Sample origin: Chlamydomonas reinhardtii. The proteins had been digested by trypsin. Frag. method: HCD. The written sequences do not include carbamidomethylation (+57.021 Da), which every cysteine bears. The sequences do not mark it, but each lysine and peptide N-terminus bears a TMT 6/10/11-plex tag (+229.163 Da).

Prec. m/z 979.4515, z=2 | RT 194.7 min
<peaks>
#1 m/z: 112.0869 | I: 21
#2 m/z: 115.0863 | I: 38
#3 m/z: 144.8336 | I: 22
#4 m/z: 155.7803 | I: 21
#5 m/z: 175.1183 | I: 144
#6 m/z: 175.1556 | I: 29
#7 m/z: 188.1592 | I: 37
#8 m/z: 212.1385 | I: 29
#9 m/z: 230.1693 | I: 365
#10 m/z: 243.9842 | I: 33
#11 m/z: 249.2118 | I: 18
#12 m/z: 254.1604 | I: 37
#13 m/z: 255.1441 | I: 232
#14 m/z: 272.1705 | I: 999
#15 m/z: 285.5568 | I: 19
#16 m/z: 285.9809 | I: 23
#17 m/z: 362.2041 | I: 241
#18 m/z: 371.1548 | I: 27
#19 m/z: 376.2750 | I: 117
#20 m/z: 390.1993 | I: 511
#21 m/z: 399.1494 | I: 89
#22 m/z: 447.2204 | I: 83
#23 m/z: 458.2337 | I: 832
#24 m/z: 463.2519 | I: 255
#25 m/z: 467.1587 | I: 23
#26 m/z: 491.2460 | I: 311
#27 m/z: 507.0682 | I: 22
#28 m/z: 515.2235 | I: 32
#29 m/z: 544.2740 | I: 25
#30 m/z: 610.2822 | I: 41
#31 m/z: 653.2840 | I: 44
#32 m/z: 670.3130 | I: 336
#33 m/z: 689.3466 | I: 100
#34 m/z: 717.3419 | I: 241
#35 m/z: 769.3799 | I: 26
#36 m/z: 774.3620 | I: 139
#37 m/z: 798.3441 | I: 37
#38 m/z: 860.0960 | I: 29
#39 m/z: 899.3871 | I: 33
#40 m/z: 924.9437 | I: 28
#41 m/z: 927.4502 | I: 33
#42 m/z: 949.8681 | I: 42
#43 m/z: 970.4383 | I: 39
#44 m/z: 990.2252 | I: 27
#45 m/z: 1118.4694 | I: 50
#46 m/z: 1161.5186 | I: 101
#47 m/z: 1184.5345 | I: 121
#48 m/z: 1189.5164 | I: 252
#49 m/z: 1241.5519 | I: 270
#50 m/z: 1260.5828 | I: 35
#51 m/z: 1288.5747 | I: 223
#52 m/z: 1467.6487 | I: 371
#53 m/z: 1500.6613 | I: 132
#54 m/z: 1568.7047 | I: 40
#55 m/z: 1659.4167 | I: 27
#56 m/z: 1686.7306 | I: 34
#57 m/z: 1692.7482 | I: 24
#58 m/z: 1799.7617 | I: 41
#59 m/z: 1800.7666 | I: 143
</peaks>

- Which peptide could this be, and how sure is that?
  CTPEGPCSAVPDGEPR
Confidence: high
Other contenders: n/a

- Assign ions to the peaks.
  [(112.0869, "imm(R-NH3)"), (175.1183, "y1"), (230.1693, "tag ion"), (254.1604, "y2-H2O"), (255.1441, "y2-NH3"), (272.1705, "y2"), (362.2041, "a1"), (390.1993, "b1"), (399.1494, "int. PDGE"), (458.2337, "y4"), (463.2519, "a2"), (491.2460, "b2"), (515.2235, "int. PCSAV"), (653.2840, "y6-NH3"), (670.3130, "y6"), (689.3466, "a4"), (717.3419, "b4"), (769.3799, "y7"), (774.3620, "b5"), (927.4502, "y9"), (970.4383, "precursor-H2O++"), (1118.4694, "b8"), (1161.5186, "a9"), (1184.5345, "y11"), (1189.5164, "b9"), (1241.5519, "y12"), (1260.5828, "a10"), (1288.5747, "b10"), (1467.6487, "y14"), (1500.6613, "b12"), (1568.7047, "y15"), (1686.7306, "b14")]

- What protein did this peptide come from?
  Cilia- and flagella-associated protein 44 (CHLRE_09g386736v5, A0A2K3DCF8), residues 154 to 169.

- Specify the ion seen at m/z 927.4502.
  The ion y9 gives the peak at m/z 927.4502; it corresponds to the last 9 residues (SAVPDGEPR), charge 1+.